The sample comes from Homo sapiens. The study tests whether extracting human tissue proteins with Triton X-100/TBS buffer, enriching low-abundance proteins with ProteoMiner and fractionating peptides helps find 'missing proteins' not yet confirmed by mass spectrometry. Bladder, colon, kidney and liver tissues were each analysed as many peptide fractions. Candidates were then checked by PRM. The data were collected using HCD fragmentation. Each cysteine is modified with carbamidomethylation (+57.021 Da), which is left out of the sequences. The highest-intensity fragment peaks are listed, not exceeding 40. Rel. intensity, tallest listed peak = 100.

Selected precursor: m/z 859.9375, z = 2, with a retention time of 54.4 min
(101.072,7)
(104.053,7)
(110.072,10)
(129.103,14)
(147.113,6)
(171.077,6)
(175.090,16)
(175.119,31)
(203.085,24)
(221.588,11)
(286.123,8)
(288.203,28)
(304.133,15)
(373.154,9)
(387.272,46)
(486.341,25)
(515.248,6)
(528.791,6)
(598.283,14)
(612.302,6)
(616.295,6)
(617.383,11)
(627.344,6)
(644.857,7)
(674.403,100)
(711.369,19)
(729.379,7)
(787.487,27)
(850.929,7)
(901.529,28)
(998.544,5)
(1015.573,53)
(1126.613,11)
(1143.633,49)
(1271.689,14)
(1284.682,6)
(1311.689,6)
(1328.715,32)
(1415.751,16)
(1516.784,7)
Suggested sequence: MATSGQQNNIGMVVIR (prob. 0.99)
Share of listed intensity explained: 82%; Bonds covered: 14 of 15; Protein: Small nuclear ribonucleoprotein G (SNRPG, P62308); Taxon: Homo sapiens; Observed mass: 1717.860 Da
Peak identities:
674.40,y6
1015.57,y9
1143.63,y10
387.27,y3
1328.72,y12
175.12,y1
288.20,y2
901.53,y8
787.49,y7
486.34,y4
203.09,b2
175.09,a2
1415.75,y13
304.13,b3
1271.69,y11
617.38,y5
1126.61,y10-NH3
373.15,b4-H2O
286.12,b3-H2O
1516.78,y14
850.93,precursor-H2O^2
101.07,imm(Q)
104.05,imm(M)
1311.69,y12-NH3
998.54,y9-NH3